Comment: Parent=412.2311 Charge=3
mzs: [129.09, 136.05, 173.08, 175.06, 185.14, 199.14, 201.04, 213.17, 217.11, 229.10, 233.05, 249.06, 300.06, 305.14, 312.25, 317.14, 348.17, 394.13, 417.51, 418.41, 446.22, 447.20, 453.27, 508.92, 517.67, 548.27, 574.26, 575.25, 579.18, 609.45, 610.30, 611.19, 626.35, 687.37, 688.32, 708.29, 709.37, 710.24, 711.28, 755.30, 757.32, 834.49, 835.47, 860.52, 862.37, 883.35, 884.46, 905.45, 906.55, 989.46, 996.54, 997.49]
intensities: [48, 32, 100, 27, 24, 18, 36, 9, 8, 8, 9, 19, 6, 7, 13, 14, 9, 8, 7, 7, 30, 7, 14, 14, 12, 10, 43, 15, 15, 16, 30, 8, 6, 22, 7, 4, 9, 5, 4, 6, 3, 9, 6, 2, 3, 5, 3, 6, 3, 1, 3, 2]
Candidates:
1) TVEAFLKEAAR (prob. 99%)
Chemical formula: C55H91N15O17; Mass error: -0.2 ppm; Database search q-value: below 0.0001; From protein: Translation initiation factor eIF2B subunit beta (EIF2B2, P49770); Location: 173-183; Protein's organism: Homo sapiens; Residues the ladder does not order: T1-V2
Fragment matches:
- a2, 173.08
- y1, 175.06
- b2, 201.04
- y2-NH3, 229.10
- y3-NH3, 300.06
- y3, 317.14
- y4, 446.22
- y4 13C, 447.20
- y8 2+, 453.27
- y9-H2O 2+, 508.92
- y9 2+, 517.67
- b5, 548.27
- y5, 574.26
- y5 13C, 575.25
- y6, 687.37
- y6 13C, 688.32
- y7, 834.49
- y8, 905.45
- y8 13C, 906.55
- b9, 989.46

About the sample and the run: Sample: Homo sapiens. The study asks whether the two splice isoforms of CDC42, the ubiquitous (CDC42u) and the brain isoform (CDC42b), bind different partners. GFP-tagged constitutively active forms of each isoform, and a GFP-only control, were expressed in HEK cells and pulled down with GFP-Trap beads. Co-precipitated proteins were identified by LC-MS/MS with 4 replicates per condition. Sample details: strain: HEK; material: cell lysate; extract: GFP-Trap immunoprecipitation, on-bead trypsin/LysC digest; time: 2 days after transfection. Protease used: trypsin. Mass spectrometer: Orbitrap Fusion. Fragmentation method: HCD. Fragment masses are of low resolution, good to about 0.5 m/z.